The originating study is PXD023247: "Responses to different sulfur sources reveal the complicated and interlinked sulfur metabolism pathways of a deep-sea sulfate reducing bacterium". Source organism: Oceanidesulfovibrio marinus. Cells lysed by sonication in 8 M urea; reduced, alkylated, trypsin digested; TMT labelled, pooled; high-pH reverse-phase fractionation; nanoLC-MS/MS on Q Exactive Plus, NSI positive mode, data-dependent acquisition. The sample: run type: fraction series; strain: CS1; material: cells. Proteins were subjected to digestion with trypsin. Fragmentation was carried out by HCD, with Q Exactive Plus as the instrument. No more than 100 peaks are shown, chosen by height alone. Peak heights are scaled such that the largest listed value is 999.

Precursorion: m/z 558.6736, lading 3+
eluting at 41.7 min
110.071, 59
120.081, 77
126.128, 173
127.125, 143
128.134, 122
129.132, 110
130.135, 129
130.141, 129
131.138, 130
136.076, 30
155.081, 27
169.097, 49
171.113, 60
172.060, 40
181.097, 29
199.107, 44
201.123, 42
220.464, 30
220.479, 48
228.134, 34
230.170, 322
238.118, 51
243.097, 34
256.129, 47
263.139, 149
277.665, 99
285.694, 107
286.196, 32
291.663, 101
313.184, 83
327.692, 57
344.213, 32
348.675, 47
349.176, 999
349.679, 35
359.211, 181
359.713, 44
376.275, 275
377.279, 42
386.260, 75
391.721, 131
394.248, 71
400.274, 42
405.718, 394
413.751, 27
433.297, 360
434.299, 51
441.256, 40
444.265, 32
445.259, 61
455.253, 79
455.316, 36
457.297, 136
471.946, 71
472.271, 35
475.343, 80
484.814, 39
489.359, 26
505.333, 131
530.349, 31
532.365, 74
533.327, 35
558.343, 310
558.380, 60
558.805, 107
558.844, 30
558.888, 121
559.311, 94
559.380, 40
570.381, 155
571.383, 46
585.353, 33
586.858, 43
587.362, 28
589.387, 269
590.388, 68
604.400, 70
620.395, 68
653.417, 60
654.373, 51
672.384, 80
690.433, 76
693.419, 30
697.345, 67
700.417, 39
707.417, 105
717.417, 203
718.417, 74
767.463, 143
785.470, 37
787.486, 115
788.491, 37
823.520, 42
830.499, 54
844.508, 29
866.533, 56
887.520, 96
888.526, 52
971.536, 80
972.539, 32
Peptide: (+229.16)-NIIM(+15.99)IGPTGVGK(+229.16), 0.99
PTMs: a TMT 6/10/11-plex tag on the N-terminus, oxidation on M4 and a TMT 6/10/11-plex tag on K12 | Molecular formula: C69[13C]8H134N16[15N]2O20S | Theoretical neutral mass: 1672.9952 Da | Precursor mass error: +2.3 ppm | Bond coverage: 11 of 11 | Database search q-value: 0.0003 | Neutral mass: 1672.999 Da | Stretches of unproven order: none
Labelled peaks: 126.128 is reporter ion, 127.125 is reporter ion, 128.134 is reporter ion, 129.132 is reporter ion, 130.135 is reporter ion, 130.141 is reporter ion, 131.138 is reporter ion, 230.170 is intact tag, 238.118 is GPT-H2O internal, 256.129 is GPT internal, 344.213 is b1, 376.275 is y1, 377.279 is y1 isotope, 394.248 is y6++, 413.751 is y7-H2O++, 433.297 is y2, 434.299 is y2 isotope, 457.297 is b2, 532.365 is y3, 570.381 is b3, 571.383 is b3 isotope, 589.387 is y4, 590.388 is y4 isotope, 653.417 is b4-CH4SO, 690.433 is y5, 717.417 is b4, 718.417 is b4 isotope, 787.486 is y6, 788.491 is y6 isotope, 823.520 is b6-CH4SO, 830.499 is b5, 844.508 is y7, 887.520 is b6, 888.526 is b6 isotope